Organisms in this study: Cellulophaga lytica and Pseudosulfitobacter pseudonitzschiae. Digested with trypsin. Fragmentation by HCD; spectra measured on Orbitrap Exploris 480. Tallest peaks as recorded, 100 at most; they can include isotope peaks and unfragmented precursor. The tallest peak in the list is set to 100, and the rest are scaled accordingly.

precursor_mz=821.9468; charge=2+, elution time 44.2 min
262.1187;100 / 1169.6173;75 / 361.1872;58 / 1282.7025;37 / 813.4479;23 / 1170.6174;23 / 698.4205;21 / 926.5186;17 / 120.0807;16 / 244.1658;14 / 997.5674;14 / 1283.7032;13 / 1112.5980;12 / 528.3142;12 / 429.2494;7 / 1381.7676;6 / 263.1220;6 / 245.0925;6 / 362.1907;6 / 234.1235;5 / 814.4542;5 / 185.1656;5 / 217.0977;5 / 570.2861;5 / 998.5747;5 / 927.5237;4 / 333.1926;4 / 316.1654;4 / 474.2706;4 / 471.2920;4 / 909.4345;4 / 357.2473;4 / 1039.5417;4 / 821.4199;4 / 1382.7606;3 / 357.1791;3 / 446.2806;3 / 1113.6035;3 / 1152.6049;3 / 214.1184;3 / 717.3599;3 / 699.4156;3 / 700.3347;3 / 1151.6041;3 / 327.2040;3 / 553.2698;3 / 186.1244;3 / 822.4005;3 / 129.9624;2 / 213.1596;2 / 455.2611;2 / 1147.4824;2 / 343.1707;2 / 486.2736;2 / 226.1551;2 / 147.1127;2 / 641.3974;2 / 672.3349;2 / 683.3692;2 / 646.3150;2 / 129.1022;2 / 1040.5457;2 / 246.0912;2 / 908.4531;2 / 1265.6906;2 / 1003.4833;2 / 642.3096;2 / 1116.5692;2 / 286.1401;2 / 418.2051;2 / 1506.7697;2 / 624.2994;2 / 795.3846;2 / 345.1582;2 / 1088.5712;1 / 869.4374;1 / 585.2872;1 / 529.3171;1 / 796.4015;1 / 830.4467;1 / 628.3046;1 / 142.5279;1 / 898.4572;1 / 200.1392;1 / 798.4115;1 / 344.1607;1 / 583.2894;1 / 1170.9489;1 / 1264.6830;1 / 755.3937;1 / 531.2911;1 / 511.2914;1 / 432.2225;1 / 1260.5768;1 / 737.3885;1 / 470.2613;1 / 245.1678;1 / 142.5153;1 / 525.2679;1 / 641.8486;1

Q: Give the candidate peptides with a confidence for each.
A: FNVIGDAIDGLGNLPK (prob. 0.99)

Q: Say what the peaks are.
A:
ion	m/z
imm(F)	120.08
y1-H2O	129.10
y1	147.11
VI-CO internal	185.17
NV-CO internal	186.12
VI internal	213.16
NV internal	214.12
y2-H2O	226.16
a2	234.12
y2	244.17
b2-NH3	245.09
y2 isotope	245.17
b2	262.12
b2 isotope	263.12
IGD internal	286.14
NVI internal	327.20
a3	333.19
b3-NH3	344.16
IGDA internal	357.18
y3	357.25
b3	361.19
b3 isotope	362.19
y4	471.29
b4	474.27
y5-NH3	511.29
y5	528.31
y5 isotope	529.32
b5	531.29
b6-H2O	628.30
y6	641.40
y13++	641.85
b6	646.32
y7	698.42
b7-NH3	700.33
b7	717.36
y8	813.45
y8 isotope	814.45
b8	830.45
y10	997.57
y10 isotope	998.57
y11	1112.60
y11 isotope	1113.60
y12-H2O	1151.60
y12-H2O isotope	1152.60
y12	1169.62
y12 isotope	1170.62
y13-H2O	1264.68
y13-H2O isotope	1265.69
y13	1282.70
y13 isotope	1283.70
y14	1381.77
y14 isotope	1382.76

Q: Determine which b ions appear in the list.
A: b2, b3, b4, b5, b6, b7 and b8.

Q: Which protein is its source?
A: ATP synthase subunit beta (atpD, F0RER9, Cellulophaga lytica), residues 93 to 108.

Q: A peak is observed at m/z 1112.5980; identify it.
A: At m/z 1112.5980 the ion is y11, which denotes the last 11 residues (DAIDGLGNLPK), charge 1+.